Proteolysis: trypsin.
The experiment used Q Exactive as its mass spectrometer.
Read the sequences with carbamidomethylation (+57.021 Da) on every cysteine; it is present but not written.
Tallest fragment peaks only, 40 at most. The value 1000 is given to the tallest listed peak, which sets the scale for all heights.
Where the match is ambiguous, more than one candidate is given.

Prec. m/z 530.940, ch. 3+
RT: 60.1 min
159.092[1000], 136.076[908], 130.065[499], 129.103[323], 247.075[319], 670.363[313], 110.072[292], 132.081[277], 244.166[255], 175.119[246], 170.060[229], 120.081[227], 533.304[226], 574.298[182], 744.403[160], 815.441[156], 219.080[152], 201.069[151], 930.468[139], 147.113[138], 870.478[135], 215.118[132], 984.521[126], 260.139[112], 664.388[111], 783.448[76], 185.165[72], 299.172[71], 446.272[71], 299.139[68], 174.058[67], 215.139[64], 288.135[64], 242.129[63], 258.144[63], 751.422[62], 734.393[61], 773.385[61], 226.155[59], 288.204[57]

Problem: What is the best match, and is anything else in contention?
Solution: WTGVYNSLHSGLTR, probability 0.99

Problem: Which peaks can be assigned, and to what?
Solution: 110.072 (Imm-H), 136.076 (Imm-Y), 159.092 (Imm-W), 175.119 (y1+), 215.139 (int(LT)), 258.144 (int(TGV)), 260.139 (a2+), 288.135 (b2+), 446.272 (y4+), 533.304 (y5+), 574.298 (y10++), 670.363 (y6+), 783.448 (y7+), 870.478 (y8+), 984.521 (y9+)

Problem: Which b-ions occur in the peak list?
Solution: b2.

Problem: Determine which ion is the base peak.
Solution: The peak at m/z 159.092 is assigned to Imm-W, which represents the immonium ion of tryptophan.

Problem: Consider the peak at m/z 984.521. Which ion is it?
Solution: The annotation at m/z 984.521 is y9+, which stands for the last 9 residues (NSLHSGLTR), charge 1+.